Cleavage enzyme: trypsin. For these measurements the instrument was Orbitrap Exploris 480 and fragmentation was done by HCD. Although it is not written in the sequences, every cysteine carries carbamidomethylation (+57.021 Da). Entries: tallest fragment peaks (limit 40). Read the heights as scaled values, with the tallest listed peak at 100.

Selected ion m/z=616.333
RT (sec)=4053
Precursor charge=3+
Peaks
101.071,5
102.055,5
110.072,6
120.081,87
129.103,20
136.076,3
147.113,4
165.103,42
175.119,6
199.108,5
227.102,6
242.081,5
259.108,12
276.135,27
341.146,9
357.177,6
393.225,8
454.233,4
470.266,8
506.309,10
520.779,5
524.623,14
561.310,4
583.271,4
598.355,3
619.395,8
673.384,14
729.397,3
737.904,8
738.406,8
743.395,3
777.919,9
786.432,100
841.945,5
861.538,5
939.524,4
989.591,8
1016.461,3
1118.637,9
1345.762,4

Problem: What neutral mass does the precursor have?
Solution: By the relation M = (m/z − 1.00728) × 3, M is 1845.977 Da.

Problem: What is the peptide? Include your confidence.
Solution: FQPENLEQNKIIFAR [99%]

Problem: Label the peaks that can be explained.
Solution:
y13++: 786.432
F immonium: 120.081
b2: 276.135
y13+++: 524.623
y11++: 673.384
b2-NH3: 259.108
y4: 506.309
y9: 1118.637
internal PEN: 341.146
y13-NH3++: 777.919
y8: 989.591
y12++ isotope: 738.406
y5: 619.395
y3: 393.225
y12++: 737.904
y1: 175.119
internal PE: 227.102
internal ENL: 357.177
y7: 861.538
E immonium: 102.055
internal PE-CO: 199.108
Q immonium: 101.071
y14-NH3++: 841.945
internal PENLE: 583.271
y11: 1345.762
internal PENL: 454.233
y12-NH3++: 729.397